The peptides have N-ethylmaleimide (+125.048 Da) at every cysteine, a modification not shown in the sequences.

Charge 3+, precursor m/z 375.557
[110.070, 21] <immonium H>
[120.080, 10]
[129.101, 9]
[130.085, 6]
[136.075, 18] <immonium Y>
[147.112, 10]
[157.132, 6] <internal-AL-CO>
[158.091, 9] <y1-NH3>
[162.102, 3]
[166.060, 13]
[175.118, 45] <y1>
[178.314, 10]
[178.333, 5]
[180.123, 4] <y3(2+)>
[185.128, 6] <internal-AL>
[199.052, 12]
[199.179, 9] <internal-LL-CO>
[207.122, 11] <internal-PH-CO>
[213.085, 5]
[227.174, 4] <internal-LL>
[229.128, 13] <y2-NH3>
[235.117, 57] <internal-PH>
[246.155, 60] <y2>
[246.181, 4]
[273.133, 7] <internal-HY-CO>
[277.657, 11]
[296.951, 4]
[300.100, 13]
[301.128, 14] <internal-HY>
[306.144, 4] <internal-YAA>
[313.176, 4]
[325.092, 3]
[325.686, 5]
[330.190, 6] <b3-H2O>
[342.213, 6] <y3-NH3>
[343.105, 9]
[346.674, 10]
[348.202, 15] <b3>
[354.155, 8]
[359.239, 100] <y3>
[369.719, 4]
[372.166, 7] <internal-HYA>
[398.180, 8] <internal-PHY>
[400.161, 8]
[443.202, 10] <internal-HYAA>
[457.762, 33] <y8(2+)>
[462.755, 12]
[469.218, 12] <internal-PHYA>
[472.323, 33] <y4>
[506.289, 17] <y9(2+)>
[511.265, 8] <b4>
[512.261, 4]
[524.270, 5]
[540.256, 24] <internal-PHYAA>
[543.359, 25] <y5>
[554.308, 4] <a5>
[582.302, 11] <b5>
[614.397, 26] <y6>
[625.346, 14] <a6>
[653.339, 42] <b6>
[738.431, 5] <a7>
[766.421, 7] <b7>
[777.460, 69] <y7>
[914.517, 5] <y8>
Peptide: LPHYAALLAR (confident)
Modifications: none
Molecular formula: C53H85N15O12
Theoretical neutral mass: 1123.6502 Da
Precursor neutral mass: 1123.649 Da
Order not shown by the fragments: none

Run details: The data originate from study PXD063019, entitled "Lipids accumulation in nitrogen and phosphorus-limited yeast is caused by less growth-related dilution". The study's record names Yarrowia lipolytica and Rhodotorula toruloides. Proteolysis was carried out with trypsin. Which fragmentation method? HCD.